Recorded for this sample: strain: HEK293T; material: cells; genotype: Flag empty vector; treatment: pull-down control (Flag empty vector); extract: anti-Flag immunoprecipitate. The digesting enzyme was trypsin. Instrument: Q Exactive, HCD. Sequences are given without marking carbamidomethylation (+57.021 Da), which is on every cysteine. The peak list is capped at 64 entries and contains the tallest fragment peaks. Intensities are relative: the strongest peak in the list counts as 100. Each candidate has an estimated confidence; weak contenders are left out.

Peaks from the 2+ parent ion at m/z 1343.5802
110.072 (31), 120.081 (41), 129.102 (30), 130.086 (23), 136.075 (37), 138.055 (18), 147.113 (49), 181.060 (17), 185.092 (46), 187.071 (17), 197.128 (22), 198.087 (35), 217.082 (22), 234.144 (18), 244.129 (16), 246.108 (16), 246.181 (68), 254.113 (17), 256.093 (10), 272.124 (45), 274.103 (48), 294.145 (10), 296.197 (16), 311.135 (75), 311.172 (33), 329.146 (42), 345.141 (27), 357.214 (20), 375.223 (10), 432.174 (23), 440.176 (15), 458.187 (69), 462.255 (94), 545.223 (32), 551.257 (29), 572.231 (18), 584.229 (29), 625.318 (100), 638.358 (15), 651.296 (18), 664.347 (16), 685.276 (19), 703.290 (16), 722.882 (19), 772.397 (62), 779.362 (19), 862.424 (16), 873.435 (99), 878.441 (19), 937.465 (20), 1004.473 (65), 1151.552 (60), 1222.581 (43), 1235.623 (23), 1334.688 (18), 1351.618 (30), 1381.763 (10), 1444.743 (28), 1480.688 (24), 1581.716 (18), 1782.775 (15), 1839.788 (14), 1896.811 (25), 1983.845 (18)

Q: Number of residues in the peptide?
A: The peptide is 27 residues long.

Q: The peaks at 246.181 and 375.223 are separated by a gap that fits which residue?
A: The residue matching the gap of 129.042 is glutamate (E), residue mass 129.043.

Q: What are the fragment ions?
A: 147.113 (y(1)) | 246.181 (y(2)) | 375.223 (y(3)) | 462.255 (y(4)) | 625.318 (y(5)) | 772.397 (y(6)) | 873.435 (y(7)) | 1004.473 (y(8)) | 1151.552 (y(9)) | 1222.581 (y(10)) | 1351.618 (y(11)) | 1581.716 (y(13)) | 1782.775 (y(16)) | 1839.788 (y(17)) | 1896.811 (y(18)) | 1983.845 (y(19)) | 185.092 (b(2)) | 272.124 (b(3)) | 329.146 (b(4)) | 458.187 (b(5)) | 545.223 (b(6)) | 703.290 (b(8)) | 129.102 (y(1)-H2O) | 130.086 (y(1)-NH3) | 357.214 (y(3)-H2O) | 254.113 (b(3)-H2O) | 311.135 (b(4)-H2O) | 440.176 (b(5)-H2O) | 584.229 (b(7)-H2O) | 685.276 (b(8)-H2O) | 244.129 (a(3)) | 187.071 (internal-GE) | 217.082 (internal-ES) | 246.108 (internal-SGT) | 256.093 (internal-SGE-H2O) | 274.103 (internal-SGE) | 345.141 (internal-ASGE) | 120.081 (F immonium) | 136.075 (Y immonium)

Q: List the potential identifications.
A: (+42.01)-AASGESGTSGGGGSTEEAFMTFYSEVK (firm, 99%)

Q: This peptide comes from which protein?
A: DnaJ homolog subfamily C member 8 (DNAJC8, O75937), residues 2 to 28.

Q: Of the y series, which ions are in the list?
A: y1, y2, y3, y4, y5, y6, y7, y8, y9, y10, y11, y13, y16, y17, y18 and y19.

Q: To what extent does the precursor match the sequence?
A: Theory gives m/z 1343.5767; the error is then +2.6 ppm.

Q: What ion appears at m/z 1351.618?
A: The identity of the m/z 1351.618 peak is y(11): the last 11 residues (EAFMTFYSEVK), charge 1+.